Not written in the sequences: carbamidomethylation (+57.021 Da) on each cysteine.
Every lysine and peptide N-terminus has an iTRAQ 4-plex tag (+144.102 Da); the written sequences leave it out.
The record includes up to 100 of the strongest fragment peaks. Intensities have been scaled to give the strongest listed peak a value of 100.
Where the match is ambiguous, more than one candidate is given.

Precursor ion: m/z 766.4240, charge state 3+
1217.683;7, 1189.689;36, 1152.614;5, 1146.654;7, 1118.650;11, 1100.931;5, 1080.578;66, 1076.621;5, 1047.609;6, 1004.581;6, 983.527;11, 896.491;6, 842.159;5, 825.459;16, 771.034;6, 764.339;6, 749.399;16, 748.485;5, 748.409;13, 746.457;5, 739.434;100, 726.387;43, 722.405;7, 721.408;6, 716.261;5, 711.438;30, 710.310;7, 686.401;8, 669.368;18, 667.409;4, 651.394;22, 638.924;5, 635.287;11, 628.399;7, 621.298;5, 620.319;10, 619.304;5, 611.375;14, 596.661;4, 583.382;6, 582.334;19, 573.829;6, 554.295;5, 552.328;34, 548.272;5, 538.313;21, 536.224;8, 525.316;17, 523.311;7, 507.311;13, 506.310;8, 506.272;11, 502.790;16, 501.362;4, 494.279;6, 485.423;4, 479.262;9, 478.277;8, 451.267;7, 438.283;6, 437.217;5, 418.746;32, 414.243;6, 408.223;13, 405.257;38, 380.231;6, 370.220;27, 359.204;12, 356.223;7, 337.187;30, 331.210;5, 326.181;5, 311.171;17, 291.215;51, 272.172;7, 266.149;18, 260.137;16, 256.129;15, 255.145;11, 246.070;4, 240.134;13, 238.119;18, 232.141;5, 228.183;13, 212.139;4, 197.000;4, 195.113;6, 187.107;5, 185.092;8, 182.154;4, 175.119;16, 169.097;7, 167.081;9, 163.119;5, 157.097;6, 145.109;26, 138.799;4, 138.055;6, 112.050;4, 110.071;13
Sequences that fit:
1) RAPAAQPPAAAAPSAVGSPAAAPR - 0.99
Chemical formula: C97[13C]3H165N32[15N]O29; Precursor mass error: -0.9 ppm; Bonds covered: 16 of 23; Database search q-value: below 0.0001; Order not shown by the fragments: R1-A5, P8-A9, P19-A20
Annotated peaks: {"739.434": "b6", "1080.578": "y12", "726.387": "y8", "1189.689": "a12", "418.746": "b7(2+)", "337.187": "int. PPAA", "711.438": "a6", "370.220": "b6(2+)", "145.109": "whole tag", "538.313": "b10(2+)", "582.334": "y6", "669.368": "y7", "238.119": "int. APS-H2O", "266.149": "int. PPA", "311.171": "int. APAA", "502.790": "b9(2+)", "175.119": "y1", "825.459": "y9", "256.129": "int. APS", "611.375": "b5", "240.134": "int. APA", "408.223": "int. PPAAA", "255.145": "y2-NH3", "983.527": "y11", "1118.650": "a11", "479.262": "int. PPAAAA", "523.311": "b4-NH3", "272.172": "y2", "722.405": "b6-NH3", "1146.654": "b11", "1217.683": "b12", "494.279": "b9-NH3(2+)", "896.491": "y10", "573.829": "b11(2+)", "583.382": "a5", "1004.581": "b9", "414.243": "y4", "326.181": "y3-NH3"}

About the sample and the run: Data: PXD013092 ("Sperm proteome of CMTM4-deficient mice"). The sample derives from Mus musculus. Conditions of this sample: material: sperm; itraq mix: Cmtm4 knockout and wild type. Enzyme: trypsin. Data acquired on Q Exactive.